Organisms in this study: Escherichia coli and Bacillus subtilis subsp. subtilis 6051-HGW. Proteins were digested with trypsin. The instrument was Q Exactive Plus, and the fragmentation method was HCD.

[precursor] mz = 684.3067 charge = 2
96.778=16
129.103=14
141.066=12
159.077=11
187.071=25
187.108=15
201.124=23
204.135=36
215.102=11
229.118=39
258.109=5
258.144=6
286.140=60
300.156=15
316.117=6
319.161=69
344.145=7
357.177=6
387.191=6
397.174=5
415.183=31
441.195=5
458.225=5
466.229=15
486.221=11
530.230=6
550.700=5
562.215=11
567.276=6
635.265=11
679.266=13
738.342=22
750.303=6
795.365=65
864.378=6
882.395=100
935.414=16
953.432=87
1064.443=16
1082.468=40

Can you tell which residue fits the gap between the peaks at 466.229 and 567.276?
The spacing comes out at 101.047. That corresponds to threonine (T), residue mass 101.048.

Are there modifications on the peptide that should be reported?
Yes (deamidation on N12).

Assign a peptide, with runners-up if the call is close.
ADVEASGGNTFN[+0.9840]GK 99%

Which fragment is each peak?
129.103 y1-H2O+ | 159.077 a2+ | 187.071 b2+ | 187.108 y2-NH3+ | 201.124 int VE-CO | 204.135 y2+ | 215.102 int DV | 229.118 int VE | 258.144 a3+ | 286.140 b3+ | 300.156 int VEA | 319.161 y3+ | 344.145 int DVE | 397.174 b4-H2O+ | 415.183 b4+ | 458.225 a5+ | 466.229 y4+ | 486.221 b5+ | 567.276 y5+ | 738.342 y7+ | 795.365 y8+ | 864.378 y9-H2O+ | 882.395 y9+ | 935.414 y10-H2O+ | 953.432 y10+ | 1082.468 y11+

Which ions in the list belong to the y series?
y2, y3, y4, y5, y7, y8, y9, y10 and y11.

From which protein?
Flagellar L-ring protein (flgH, P0A6S1, Escherichia coli), residues 122 to 135.

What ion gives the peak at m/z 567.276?
The signal at m/z 567.276 corresponds to y5+, namely the last 5 residues (TFNGK), charge 1+.

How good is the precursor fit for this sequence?
theoretical_mz=684.3073; error=-0.9 ppm.